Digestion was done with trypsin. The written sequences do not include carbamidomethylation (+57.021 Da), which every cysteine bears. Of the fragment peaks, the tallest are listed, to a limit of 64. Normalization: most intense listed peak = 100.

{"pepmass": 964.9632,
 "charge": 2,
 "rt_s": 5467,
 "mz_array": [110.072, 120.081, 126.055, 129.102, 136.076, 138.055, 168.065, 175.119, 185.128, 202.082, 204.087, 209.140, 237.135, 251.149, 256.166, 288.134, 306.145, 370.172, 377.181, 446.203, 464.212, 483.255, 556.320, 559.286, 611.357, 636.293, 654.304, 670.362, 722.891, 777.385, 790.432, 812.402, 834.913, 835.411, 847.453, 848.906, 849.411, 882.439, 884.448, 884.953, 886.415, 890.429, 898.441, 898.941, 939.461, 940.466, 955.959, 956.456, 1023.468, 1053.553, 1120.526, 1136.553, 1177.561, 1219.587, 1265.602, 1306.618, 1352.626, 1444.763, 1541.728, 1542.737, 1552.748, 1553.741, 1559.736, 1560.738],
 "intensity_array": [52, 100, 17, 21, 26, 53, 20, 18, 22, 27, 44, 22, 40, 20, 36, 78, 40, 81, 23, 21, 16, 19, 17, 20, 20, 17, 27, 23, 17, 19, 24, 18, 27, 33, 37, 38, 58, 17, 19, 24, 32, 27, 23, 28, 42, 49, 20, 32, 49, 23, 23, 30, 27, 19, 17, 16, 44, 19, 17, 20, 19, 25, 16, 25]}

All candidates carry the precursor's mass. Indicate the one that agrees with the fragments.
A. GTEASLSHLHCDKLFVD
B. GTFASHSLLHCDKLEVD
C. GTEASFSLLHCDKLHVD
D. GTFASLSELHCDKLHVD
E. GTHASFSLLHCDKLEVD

(D)
The b and y ion matches total 2 for A, 7 for B, 9 for C, 16 for D and 2 for E.

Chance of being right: 0.99
Ions assigned: 370.172 y3 | 483.255 y4 | 611.357 y5 | 886.415 y7 | 1023.468 y8 | 1136.553 y9 | 1265.602 y10 | 1352.626 y11 | 1552.748 y13 | 812.402 y14++ | 306.145 b3 | 377.181 b4 | 464.212 b5 | 1559.736 b14 | 848.906 b15++ | 898.441 b16++ | 288.134 b3-H2O | 446.203 b5-H2O | 559.286 b6-H2O | 1541.728 b14-H2O | 1542.737 b14-NH3 | 955.959 precursor-H2O++ | 956.456 precursor-NH3++ | 209.140 internal HV-CO | 237.135 internal HV | 251.149 internal LH | 110.072 imm(H) | 120.081 imm(F) | 849.411 b15++ isotope | 898.941 b16++ isotope | 1553.741 y13 isotope | 1560.738 b14 isotope